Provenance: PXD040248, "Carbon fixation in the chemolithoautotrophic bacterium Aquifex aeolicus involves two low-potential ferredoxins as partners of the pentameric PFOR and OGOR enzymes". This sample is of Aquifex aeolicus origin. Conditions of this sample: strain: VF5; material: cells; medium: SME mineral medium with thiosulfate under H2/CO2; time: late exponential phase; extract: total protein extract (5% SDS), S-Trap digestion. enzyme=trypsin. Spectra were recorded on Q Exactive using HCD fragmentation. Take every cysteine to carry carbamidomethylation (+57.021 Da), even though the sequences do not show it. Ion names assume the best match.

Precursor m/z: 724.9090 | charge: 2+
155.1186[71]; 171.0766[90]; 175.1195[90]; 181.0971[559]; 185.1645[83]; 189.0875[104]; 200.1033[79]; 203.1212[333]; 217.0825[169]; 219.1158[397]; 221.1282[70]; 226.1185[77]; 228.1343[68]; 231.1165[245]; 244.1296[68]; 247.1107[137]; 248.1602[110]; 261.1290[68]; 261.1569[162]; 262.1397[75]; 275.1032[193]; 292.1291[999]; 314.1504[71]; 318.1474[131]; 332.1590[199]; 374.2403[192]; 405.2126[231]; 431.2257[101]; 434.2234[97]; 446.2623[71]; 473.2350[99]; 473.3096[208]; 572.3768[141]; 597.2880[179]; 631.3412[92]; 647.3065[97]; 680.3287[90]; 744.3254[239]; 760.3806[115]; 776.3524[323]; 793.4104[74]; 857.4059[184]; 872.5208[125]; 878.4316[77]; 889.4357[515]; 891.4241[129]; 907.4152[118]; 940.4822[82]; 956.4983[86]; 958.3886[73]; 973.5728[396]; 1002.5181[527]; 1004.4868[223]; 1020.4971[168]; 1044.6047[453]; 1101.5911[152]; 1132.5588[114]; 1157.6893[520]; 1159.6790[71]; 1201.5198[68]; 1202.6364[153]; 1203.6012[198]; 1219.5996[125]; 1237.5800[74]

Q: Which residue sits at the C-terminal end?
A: Lysine, K.

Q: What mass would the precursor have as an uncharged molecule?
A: 1447.803 Da, obtained as 2 × (m/z − 1.00728).

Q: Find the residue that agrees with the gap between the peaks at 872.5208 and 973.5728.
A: A gap of 101.0520 fits threonine (T), residue mass 101.0477.

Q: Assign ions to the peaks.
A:
292.1291 b2
1157.6893 y11
1044.6047 y10
973.5728 y9
405.2126 b3
473.3096 y4
275.1032 b2-NH3
374.2403 y3
261.1569 y2
572.3768 y5
872.5208 y8
647.3065 b6-NH3
244.1296 y2-NH3

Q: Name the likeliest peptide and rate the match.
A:
1. YQLATSNVVVLNK: very strong

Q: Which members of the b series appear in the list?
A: b2 and b3.

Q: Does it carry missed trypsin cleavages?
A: Zero.

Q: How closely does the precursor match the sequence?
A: The calculated m/z is 724.9090, so the error is 0.0 ppm.

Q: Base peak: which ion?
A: That peak, m/z 292.1291, is b2: the first 2 residues (YQ), charge 1+.